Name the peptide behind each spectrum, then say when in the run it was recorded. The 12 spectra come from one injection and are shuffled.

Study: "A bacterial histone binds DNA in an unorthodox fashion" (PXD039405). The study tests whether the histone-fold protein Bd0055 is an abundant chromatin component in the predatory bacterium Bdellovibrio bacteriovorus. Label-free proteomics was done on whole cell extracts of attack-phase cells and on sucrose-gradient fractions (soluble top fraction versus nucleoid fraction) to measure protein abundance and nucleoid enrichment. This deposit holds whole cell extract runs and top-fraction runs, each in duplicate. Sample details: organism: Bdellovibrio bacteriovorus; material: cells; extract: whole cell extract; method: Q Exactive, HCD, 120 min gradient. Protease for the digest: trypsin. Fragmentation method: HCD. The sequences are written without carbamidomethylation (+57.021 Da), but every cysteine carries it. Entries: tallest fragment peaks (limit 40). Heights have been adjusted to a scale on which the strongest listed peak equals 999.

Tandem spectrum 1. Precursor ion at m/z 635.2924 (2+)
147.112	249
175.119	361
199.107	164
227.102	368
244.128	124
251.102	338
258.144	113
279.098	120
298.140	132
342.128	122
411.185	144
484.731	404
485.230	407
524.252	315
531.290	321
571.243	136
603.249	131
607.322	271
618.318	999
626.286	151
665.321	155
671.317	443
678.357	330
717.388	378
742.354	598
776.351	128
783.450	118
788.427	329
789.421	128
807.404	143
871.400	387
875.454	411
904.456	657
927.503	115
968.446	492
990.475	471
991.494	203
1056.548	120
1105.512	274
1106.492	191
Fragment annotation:
y1 175.119
y4 524.252
y5 671.317
y6 742.354
y7 871.400
y8 968.446
y8++ 484.731
y5-CH4SO 607.322
y6-CH4SO 678.357
y7-CH4SO 807.404
y8-CH4SO 904.456
precursor-H2O++ 626.286
internal PEA 298.140
internal DPE 342.128
y8++ M+1 485.230
Best match: VSDPEAFTM[Oxidation]TR (near certain, 98%)
Probable co-eluting peptide: YDDSAVSGIADR (2+), giving b2 279.098, y5 531.290, y6 618.318, y7 717.388, y8 788.427, y9 875.454, y11 1105.512
RT: 69.3 min

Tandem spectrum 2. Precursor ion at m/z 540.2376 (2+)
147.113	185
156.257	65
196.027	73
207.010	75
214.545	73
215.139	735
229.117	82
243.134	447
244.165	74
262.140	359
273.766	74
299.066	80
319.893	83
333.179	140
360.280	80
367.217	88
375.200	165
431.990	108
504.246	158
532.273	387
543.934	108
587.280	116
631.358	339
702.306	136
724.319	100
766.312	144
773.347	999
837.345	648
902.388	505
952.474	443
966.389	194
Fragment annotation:
y3 375.200
y4 504.246
y6 766.312
y7 837.345
y8 966.389
b2 243.134
y5-CH4SO 587.280
y6-CH4SO 702.306
y7-CH4SO 773.347
y8-CH4SO 902.388
a2 215.139
Best match: IEADM[Oxidation]EEAR (near certain, 99%)
RT: 40.0 min

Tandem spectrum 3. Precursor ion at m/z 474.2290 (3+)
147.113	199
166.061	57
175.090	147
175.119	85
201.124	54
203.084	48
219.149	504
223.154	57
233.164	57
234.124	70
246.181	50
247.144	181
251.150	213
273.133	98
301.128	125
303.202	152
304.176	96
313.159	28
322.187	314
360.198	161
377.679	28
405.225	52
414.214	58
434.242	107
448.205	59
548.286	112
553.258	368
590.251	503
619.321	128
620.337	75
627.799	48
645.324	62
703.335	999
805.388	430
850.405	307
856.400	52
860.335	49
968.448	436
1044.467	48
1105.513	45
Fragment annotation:
y1 147.113
y2 246.181
y3 303.202
y4 434.242
y5 548.286
y6 619.321
y8 805.388
y9 968.448
y10 1105.513
y10++ 553.258
y12++ 645.324
b2 203.084
a2 175.090
internal ALH 322.187
internal LHY 414.214
Best match: MALHYGEANMGVK (near certain, 99%)
RT: 67.4 min

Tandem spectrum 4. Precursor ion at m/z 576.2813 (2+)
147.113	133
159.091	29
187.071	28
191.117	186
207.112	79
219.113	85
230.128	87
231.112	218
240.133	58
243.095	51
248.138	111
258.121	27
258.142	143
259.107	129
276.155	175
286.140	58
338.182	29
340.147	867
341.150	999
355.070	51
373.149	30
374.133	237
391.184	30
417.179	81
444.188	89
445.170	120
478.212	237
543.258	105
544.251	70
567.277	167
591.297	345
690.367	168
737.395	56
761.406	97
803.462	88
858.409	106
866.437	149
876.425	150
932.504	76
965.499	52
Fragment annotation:
y1 147.113
y2 276.155
y3 391.184
y4 478.212
y5 591.297
y6 690.367
y7 761.406
y2-H2O 258.142
b2-H2O 258.121
b2-NH3 259.107
b3-H2O 373.149
b3-NH3 374.133
b4-H2O 444.188
b4-NH3 445.170
b5-H2O 543.258
b8-H2O 858.409
a2 248.138
precursor-H2O++ 567.277
internal DA 187.071
internal DAV 286.140
Best match: QFDAVLSDEK (near certain, 99%)
RT: 77.6 min

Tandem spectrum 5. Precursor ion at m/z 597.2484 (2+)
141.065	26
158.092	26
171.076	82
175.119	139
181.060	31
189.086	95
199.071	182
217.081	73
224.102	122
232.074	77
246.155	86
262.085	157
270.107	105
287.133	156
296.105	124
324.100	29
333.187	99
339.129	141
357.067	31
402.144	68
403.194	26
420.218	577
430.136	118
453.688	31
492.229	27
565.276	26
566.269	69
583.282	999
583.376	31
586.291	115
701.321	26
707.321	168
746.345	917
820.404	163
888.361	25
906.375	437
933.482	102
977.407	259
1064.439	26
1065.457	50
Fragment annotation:
y1 175.119
y2 246.155
y3 333.187
y4 420.218
y5 583.282
y6 746.345
y7 906.375
y7++ 453.688
y8 977.407
y9 1064.439
b2 217.081
y1-NH3 158.092
y4-NH3 403.194
y5-H2O 565.276
y7-H2O 888.361
b2-H2O 199.071
b3-H2O 270.107
b4-H2O 430.136
a2 189.086
internal AC 232.074
internal CY-CO 296.105
internal CY 324.100
Best match: ESACYYSSAR (near certain, 99%)
Probable co-eluting peptide: GGM[Oxidation]ILTNSEEK (2+), giving b3 262.085, y4 492.229, y6 707.321, y7 820.404, y8 933.482
RT: 46.6 min

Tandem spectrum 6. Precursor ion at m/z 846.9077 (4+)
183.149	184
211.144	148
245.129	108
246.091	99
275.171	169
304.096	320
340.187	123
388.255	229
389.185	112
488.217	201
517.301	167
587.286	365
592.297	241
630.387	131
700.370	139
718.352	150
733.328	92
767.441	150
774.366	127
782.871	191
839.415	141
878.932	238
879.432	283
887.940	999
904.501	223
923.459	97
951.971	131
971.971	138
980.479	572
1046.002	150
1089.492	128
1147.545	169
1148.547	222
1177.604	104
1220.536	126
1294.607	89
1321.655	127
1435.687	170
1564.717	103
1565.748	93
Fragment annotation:
y3 275.171
y4 388.255
y5 517.301
y6 630.387
y7 767.441
y8 904.501
y11 1177.604
y13 1321.655
y14 1435.687
y14++ 718.352
y15++ 782.871
y16++ 839.415
y17++ 887.940
y17+++ 592.297
y18++ 923.459
y19++ 951.971
y20++ 980.479
y21++ 1046.002
b3 304.096
b5 488.217
b6 587.286
b7 700.370
b11 1147.545
b12 1294.607
y17-H2O++ 878.932
y17-NH3++ 879.432
y20-NH3++ 971.971
internal PL-CO 183.149
internal PL 211.144
internal MGG 246.091
internal PLE 340.187
b11 M+1 1148.547
Best match: MGDIAVINFEGFMGGAPLENGSGTDHHLELGAK (near certain, 99%)
RT: 127.6 min

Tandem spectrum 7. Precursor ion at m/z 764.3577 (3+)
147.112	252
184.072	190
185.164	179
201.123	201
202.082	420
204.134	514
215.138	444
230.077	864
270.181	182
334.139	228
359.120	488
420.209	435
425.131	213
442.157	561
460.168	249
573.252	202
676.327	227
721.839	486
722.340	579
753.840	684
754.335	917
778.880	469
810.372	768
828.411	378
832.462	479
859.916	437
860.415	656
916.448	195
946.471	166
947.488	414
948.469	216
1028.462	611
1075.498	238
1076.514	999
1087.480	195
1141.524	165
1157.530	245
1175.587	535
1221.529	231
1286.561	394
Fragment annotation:
y1 147.112
y2 204.134
y4 420.209
y7 676.327
y11 1221.529
y14++ 753.840
y15++ 810.372
y16++ 859.916
y17++ 916.448
b2 230.077
b3 359.120
b4 460.168
b5 573.252
y11-CH4SO 1157.530
y14-CH4SO++ 721.839
b4-H2O 442.157
a2 202.082
internal TL 215.138
internal VLG 270.181
y14-CH4SO++ M+1 722.340
y14++ M+1 754.335
y16++ M+1 860.415
Best match: NDETLVLGVEFNHM[Oxidation]ANASEGK (near certain, 99%)
RT: 99.1 min

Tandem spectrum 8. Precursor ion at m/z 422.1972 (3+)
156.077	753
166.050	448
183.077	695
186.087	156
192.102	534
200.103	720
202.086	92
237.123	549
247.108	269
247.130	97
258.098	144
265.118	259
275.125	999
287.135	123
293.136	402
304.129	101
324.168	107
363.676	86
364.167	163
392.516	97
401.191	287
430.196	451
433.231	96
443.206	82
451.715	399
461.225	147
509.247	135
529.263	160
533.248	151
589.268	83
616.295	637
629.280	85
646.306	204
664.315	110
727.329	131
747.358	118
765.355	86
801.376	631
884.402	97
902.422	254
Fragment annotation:
y1 156.077
y2 293.136
y3 430.196
y4 529.263
y5 616.295
y7 801.376
y7++ 401.191
y8 902.422
y8++ 451.715
y9++ 533.248
b2 200.103
y2-H2O 275.125
y6-NH3 727.329
y6-H2O++ 363.676
y6-NH3++ 364.167
y8-NH3++ 443.206
b2-NH3 183.077
internal GQ 186.087
internal YT-CO 237.123
internal YT-H2O 247.108
internal YT 265.118
internal TGQ 287.135
internal SVH 324.168
internal SVHH 461.225
Best match: AQYTGQSVHHH (near certain, 99%)
RT: 28.4 min

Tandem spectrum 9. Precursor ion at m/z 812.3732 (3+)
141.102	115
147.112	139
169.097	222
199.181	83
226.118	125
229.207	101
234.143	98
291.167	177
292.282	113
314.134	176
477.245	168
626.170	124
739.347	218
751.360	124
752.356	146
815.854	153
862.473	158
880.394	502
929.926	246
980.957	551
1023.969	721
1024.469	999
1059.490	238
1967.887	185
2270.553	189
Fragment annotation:
y1 147.112
y2 234.143
y3 291.167
y4 477.245
y12++ 751.360
y14++ 880.394
y15++ 929.926
y17++ 1023.969
y18++ 1059.490
internal PA-CO 141.102
internal PA 169.097
internal GPA 226.118
y17++ M+1 1024.469
Best match: YGPASTVEESMYDRPFQWGSK (near certain, 99%)
RT: 113.4 min

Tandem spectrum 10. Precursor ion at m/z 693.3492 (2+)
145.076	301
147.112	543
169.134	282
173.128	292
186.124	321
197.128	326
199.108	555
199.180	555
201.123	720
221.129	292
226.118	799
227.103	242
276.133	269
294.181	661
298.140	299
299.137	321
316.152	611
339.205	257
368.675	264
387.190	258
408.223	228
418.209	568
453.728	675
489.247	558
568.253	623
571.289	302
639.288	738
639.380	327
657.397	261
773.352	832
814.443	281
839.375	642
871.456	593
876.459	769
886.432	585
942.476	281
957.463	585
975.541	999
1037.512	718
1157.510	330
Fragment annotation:
y1 147.112
y2 294.181
y7 773.352
y8 886.432
y9 957.463
b2 201.123
b3 316.152
b3-H2O 298.140
a2 173.128
Best match: VTDLAISGDGYFK (near certain, 98%)
RT: 106.9 min

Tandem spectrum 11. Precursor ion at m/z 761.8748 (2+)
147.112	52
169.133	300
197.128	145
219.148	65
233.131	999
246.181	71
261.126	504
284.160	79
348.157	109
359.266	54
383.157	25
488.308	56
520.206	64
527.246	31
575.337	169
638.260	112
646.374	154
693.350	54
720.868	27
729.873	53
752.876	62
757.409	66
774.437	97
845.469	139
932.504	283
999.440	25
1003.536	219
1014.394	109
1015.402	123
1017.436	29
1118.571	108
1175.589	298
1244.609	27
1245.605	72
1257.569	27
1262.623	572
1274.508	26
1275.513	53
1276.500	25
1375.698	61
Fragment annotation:
y1 147.112
y2 246.181
y3 359.266
y4 488.308
y5 575.337
y6 646.374
y7 774.437
y8 845.469
y9 932.504
y10 1003.536
y11 1118.571
y12 1175.589
y13 1262.623
y14 1375.698
b2 261.126
b3 348.157
b5 520.206
y7-NH3 757.409
y13-H2O 1244.609
y13-NH3 1245.605
b2-CH4SO 197.128
b3-CH4SO 284.160
b6-CH4SO 527.246
b11-H2O 1017.436
a2 233.131
precursor-CH4SO++ 729.873
precursor-H2O++ 752.876
Best match: M[Oxidation]LSGDASAQASELVK (near certain, 99%)
RT: 76.6 min

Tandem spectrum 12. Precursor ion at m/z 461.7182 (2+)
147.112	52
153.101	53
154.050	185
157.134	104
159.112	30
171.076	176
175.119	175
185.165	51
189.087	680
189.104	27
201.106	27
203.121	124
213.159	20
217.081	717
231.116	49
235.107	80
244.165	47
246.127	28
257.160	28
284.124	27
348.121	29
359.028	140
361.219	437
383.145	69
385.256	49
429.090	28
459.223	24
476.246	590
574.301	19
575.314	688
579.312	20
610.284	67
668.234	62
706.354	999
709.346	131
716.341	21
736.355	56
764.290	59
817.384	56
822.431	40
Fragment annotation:
y1 175.119
y3 361.219
y4 476.246
y5 575.314
y6 706.354
b2 217.081
b3 348.121
y2-NH3 257.160
y4-NH3 459.223
y7-H2O 817.384
a2 189.087
internal MV-CO 203.121
internal MV 231.116
Best match: SEMVDSVR (near certain, 99%)
RT: 49.5 min